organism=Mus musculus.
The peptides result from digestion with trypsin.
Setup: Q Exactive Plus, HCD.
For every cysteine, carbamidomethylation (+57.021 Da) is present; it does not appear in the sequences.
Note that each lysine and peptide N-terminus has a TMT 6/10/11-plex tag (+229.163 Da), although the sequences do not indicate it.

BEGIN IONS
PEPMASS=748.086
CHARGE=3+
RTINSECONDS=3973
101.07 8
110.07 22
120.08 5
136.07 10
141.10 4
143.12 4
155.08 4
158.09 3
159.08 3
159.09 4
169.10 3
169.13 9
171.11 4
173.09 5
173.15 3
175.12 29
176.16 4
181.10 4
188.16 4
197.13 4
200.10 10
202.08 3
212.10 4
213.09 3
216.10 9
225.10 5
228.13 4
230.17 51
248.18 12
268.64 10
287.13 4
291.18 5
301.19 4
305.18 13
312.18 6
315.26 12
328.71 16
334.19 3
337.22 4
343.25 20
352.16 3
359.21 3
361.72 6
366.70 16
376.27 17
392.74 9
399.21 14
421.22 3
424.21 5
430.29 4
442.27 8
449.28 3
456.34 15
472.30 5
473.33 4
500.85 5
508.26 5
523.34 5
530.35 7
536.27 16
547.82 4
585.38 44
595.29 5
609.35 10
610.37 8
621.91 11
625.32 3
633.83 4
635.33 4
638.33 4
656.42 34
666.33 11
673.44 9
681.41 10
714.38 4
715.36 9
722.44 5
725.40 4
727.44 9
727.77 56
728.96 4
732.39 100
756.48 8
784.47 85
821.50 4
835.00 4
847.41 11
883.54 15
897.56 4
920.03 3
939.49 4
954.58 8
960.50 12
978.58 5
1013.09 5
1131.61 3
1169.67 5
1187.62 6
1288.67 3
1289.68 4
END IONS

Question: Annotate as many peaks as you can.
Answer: 175.12 [y1 +R] | 312.18 [y2 +H] | 399.21 [y3 +S] | 536.27 [y4 +H] | 268.64 [y4^2] | 635.33 [y5 +V] | 732.39 [y6 +P] | 366.70 [y6^2] | 847.41 [y7 +D] | 424.21 [y7^2] | 960.50 [y8 +I] | 1187.62 [y11 +GGI] | 1288.67 [y12 +T] | 343.25 [b1 +L] | 456.34 [b2 +L] | 585.38 [b3 +E] | 656.42 [b4 +A] | 784.47 [b5 +Q] | 883.54 [b6 +V] | 954.58 [b7 +A] | 1169.67 [b10 +TGG] | 158.09 [y1-NH3] | 714.38 [y6-H2O] | 715.36 [y6-NH3] | 315.26 [a1] | 756.48 [a5] | 143.12 [VA-CO internal] | 155.08 [AT-H2O internal] | 159.08 [TG internal] | 169.13 [PV-CO internal] | 171.11 [VA internal] | 173.09 [AT internal] | 197.13 [PV internal] | 200.10 [AQ internal] | 213.09 [DP internal] | 216.10 [TGG internal] | 225.10 [HS internal] | 228.13 [QV internal] | 287.13 [ATGG internal] | 334.19 [PVH internal] | 421.22 [PVHS internal] | 101.07 [Imm-Q] | 110.07 [Imm-H] | 230.17 [tag ion] | 1289.68 [y12 13C]

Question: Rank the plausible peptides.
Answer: LLEAQVATGGIIDPVHSHR
Reliability: confident
Lower-ranked matches: -

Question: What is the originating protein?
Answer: Plectin (Plec, Q9QXS1), residues 3608 to 3626.

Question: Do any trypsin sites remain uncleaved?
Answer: Count: 0.

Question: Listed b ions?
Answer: b1, b2, b3, b4, b5, b6, b7 and b10.

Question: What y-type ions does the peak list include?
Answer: y1, y2, y3, y4, y5, y6, y7, y8, y11 and y12.